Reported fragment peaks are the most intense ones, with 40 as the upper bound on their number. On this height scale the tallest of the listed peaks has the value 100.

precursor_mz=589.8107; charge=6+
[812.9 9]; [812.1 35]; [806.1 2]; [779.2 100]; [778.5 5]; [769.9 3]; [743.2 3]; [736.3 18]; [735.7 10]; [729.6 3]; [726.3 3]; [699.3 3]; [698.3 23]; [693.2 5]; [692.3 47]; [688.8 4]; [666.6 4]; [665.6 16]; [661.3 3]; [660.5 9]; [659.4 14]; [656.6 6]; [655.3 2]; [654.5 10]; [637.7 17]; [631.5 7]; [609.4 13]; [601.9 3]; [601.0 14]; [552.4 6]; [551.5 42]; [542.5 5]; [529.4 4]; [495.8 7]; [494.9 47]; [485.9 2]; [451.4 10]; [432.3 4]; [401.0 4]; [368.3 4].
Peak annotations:
mz,ion
432.3,y3 +REK
529.4,y4 +P
451.4,y8^2+
494.9,y9^2+ +S
551.5,y10^2+ +L
601.0,y11^2+ +V
665.6,y12^2+ +E
698.3,b18^3+
812.1,b21^3+ +LEV
Candidates, best first:
1) HISDLYEDLRDGHNLISLLEVLSGDSLPREK | fairly high
Molecular formula: C154H249N43O52; Intensity explained: 37%; Cleavages seen: 8 of 30; Species: Homo sapiens; Order not fixed by the main ion series: H1-L18, G24-L27, R29-K31

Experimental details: Species of origin: Homo sapiens. Conditions of this sample: material: cancer cells. The digest was prepared with trypsin. Acquisition: CID on LTQ Orbitrap Velos. The fragment scans are low resolution (about ±0.5 m/z).